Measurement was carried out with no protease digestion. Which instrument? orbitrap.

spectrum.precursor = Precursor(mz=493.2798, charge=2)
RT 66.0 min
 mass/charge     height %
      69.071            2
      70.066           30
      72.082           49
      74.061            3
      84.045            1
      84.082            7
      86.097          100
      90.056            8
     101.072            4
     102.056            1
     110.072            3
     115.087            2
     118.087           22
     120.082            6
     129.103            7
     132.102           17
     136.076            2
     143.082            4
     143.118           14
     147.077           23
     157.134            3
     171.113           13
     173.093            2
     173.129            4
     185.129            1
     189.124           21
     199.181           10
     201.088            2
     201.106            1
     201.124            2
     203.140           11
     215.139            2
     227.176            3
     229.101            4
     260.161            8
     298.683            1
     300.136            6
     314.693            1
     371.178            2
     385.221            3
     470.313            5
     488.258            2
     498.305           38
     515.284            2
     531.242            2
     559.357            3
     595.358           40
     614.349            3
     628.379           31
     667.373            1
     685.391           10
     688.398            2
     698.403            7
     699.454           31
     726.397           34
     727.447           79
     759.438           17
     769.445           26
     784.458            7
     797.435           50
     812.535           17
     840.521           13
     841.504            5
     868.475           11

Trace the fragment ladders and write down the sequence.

The precursor ion (m/z 493.2798, charge 2+) has a neutral mass of 984.545 Da.

Take water plus a proton (19.018) as the start and read the y series from the C-terminus:
y1 118.087: +99.069 = V
y2 189.124: +71.037 = A
y3 260.161: +71.037 = A
y5 488.258: +228.097 = maybe D + L/I, or E + V, or M + P, or N + N; order not shown
Subtracting the last y ion from MH+: 497.29 = an unassigned stretch

b ladder, read from the N-terminal end, beginning with a proton (1.007):
b(n) 385.221: +384.214 = an unassigned stretch
b(n) 498.305: +113.084 = L/I
b(n) 595.358: +97.053 = P
b(n) 726.397: +131.039 = M
b(n) 797.435: +71.038 = A
b(n) 868.475: +71.040 = A
Gap between the last b ion and the whole peptide (MH+, less water): 99.07 = V

Partial sequence: {384.214}LPMAAV. L = Leu or Ile.

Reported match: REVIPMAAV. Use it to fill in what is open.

384.214 = REV (calculated 384.212)
Whole peptide: calculated 984.543 Da, measured 984.545.

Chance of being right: 0.99
Fragment annotation: 86.10 [imm L/I] | 797.44 [b7] | 72.08 [imm V] | 595.36 [b5] | 498.31 [b4] | 726.40 [b6] | 70.07 [imm P] | 769.45 [a7] | 118.09 [y1] | 189.12 [y2] | 171.11 [y2-H2O] | 868.48 [b8] | 260.16 [y3] | 698.40 [a6] | 300.14 [int. PMA] | 470.31 [a4] | 143.08 [int. AA] | 229.10 [int. PM] | 385.22 [b3] | 115.09 [int. AA-CO] | 488.26 [y5] | 371.18 [int. PMAA] | 102.06 [imm E] | 201.11 [int. PM-CO] | 84.05 [imm E-H2O]